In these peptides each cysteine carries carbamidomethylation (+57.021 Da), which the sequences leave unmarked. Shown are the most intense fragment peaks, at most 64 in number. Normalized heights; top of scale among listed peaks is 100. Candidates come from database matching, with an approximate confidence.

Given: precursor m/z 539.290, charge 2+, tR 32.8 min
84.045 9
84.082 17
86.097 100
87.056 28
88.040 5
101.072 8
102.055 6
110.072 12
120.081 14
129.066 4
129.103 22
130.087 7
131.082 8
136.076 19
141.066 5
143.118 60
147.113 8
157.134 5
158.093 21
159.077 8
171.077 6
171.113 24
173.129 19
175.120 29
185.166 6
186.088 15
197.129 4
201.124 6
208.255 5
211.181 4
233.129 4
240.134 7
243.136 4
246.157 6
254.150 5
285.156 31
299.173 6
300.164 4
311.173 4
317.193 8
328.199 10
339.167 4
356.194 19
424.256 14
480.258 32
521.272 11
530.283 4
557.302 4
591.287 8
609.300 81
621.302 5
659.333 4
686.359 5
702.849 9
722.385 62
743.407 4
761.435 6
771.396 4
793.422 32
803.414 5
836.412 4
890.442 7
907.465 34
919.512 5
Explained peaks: 86.097 imm. L/I; 609.300 y5; 722.385 y6; 143.118 a2; 907.465 y8; 793.422 y7; 480.258 y4; 285.156 b3; 175.120 y1; 87.056 imm. N; 171.113 b2; 158.093 y1-NH3; 356.194 b4; 136.076 imm. Y; 186.088 int. NA; 328.199 a4; 84.045 imm. E-H2O; 317.193 y3; 591.287 y5-H2O; 890.442 y8-NH3; 299.173 int. LNA; 246.157 y2; 102.055 imm. E; 530.283 precursor-H2O^2+; 300.164 y3-NH3; 339.167 b4-NH3; 243.136 int. IE
Candidate: GLNAIEYAAR (very strong)
Molecular formula: C47H76N14O15
Theoretical neutral mass: 1076.5615 Da
Intensity explained: 71%
Backbone bonds with an ion: 8 of 9
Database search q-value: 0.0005
Measured neutral mass: 1076.565 Da
Stretches of unproven order: G1-L2

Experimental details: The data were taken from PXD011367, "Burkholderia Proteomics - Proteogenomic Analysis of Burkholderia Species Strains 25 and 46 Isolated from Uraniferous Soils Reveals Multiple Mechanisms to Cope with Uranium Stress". The sample derives from Burkholderia sp. H5.7(2011). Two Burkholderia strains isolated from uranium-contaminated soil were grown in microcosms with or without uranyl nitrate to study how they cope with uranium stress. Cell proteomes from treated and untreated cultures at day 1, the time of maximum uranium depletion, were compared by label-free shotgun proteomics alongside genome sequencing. Experimental condition: strain: SRS-46; genome: SAMN08567954; material: cells; treatment: untreated (no uranium); dose: 0 µM uranium; time: 1 day; medium: 4 M medium with 0.04% yeast extract. Digested with trypsin. These spectra were measured on Q Exactive.